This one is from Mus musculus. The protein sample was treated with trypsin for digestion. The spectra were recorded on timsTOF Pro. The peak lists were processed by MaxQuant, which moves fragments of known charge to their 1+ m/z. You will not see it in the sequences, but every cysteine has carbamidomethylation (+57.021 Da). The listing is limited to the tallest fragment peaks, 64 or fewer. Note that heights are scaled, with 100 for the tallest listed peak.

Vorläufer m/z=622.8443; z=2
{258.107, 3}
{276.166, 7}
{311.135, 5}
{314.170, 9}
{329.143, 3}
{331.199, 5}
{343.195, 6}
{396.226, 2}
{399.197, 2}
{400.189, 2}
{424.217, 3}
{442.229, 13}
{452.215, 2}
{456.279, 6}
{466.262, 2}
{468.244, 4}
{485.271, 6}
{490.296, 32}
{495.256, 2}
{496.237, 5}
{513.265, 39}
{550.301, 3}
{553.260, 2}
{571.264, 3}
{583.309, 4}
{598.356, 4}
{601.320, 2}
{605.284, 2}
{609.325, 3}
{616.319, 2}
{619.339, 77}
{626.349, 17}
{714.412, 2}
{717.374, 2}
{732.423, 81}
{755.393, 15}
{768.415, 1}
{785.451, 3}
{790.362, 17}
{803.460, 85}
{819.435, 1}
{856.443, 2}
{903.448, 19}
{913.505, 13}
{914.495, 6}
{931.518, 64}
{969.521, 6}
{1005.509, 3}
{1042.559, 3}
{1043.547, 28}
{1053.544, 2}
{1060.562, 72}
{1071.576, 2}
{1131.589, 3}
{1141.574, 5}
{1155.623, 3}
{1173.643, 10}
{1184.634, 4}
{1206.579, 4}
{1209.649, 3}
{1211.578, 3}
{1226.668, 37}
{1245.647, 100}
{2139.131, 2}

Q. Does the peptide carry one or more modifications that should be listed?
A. Yes. To be listed: hydroxyisobutyrylation on K8.

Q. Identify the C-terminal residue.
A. Arginine, R.

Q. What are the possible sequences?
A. ALEQALEK(+86.04)TR
Posterior probability: 90%

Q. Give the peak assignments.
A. y2 = 276.166; y3 = 490.296; y4 = 619.339; y5 = 732.423; y6 = 803.460; y7 = 931.518; y7(2+) = 466.262; y8 = 1060.562; y9 = 1173.643; b3 = 314.170; b4 = 442.229; b5 = 513.265; b6 = 626.349; b7 = 755.393; b8 = 969.521; y5-18 = 714.412; y6-18 = 785.451; y7-18 = 913.505; y7-17 = 914.495; y8-18 = 1042.559; y9-18 = 1155.623; b4-18 = 424.217; b5-18 = 495.256; b5-17 = 496.237; b6-17 = 609.325; b9-17 = 1053.544; a5 = 485.271; a6 = 598.356; int(EQ) = 258.107; int(EQA-18) = 311.135; int(EQA) = 329.143

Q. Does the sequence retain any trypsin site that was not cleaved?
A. No site was missed.

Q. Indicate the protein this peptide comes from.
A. Aminopeptidase N (Anpep, P97449), residues 935 to 944.